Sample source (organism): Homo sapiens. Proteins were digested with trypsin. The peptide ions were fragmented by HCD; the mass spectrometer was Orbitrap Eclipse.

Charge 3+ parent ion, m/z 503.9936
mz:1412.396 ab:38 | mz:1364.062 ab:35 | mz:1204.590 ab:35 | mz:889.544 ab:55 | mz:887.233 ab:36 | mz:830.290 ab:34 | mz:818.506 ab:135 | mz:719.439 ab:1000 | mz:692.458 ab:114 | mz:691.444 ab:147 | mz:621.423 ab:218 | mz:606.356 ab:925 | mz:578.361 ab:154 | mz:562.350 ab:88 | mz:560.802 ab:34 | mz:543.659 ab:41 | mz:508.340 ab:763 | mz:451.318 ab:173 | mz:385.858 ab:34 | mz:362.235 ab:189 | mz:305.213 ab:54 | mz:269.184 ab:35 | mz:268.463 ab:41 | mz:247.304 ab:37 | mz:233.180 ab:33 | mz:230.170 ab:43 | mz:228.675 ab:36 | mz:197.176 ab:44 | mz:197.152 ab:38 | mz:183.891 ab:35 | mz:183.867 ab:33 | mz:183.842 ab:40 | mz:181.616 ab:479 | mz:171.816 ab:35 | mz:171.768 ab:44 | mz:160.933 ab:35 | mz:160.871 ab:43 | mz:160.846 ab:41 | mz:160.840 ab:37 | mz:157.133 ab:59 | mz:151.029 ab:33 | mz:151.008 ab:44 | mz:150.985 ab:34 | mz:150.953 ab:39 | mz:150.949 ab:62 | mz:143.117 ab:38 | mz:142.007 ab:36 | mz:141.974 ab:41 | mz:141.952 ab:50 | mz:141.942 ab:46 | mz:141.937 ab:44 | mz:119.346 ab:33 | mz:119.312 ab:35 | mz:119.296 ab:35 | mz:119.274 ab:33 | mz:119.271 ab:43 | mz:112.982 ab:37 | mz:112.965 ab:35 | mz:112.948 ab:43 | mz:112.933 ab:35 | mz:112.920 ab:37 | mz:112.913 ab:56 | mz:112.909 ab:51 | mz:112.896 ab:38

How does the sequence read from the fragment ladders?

Precursor: m/z 503.9936; charge: 3+; neutral mass: 1508.959 Da.

Beginning at water plus a proton (19.018), read the y ions from the C-terminus:
y1 451.318: +432.300 = K(+304.21)
y2 508.340: +57.022 = G
y3 621.423: +113.083 = L/I
y4 692.458: +71.035 = A
From the end of the y ladder to the whole peptide (MH+): 817.51 = a gap, left open

The b series is read from the N-terminus and starts from a proton (1.007):
b1 362.235: +361.228 = G with the terminal +304.21
b3 606.356: +244.121 = a gap consistent with F + P, or L/I + M
b4 719.439: +113.083 = L/I
b5 818.506: +99.067 = V
b6 889.544: +71.038 = A
Interval from the last b ion to the full peptide (MH+ less H2O): 602.41 = a gap, left open

What the steps support is (+304.21)-G[244.121]LVALGK(+304.21); they leave the rest open. I and L are not distinguished.

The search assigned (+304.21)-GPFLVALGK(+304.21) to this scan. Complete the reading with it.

244.121 = PF (calculated 244.121)
Total: 1508.958 Da calculated, 1508.959 Da from the precursor.

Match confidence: very strong
Marked peaks:
305.213: whole tag
362.235: b1
451.318: y1
508.340: y2
578.361: a3
606.356: b3
621.423: y3
691.444: a4
692.458: y4
719.439: b4
818.506: b5
889.544: b6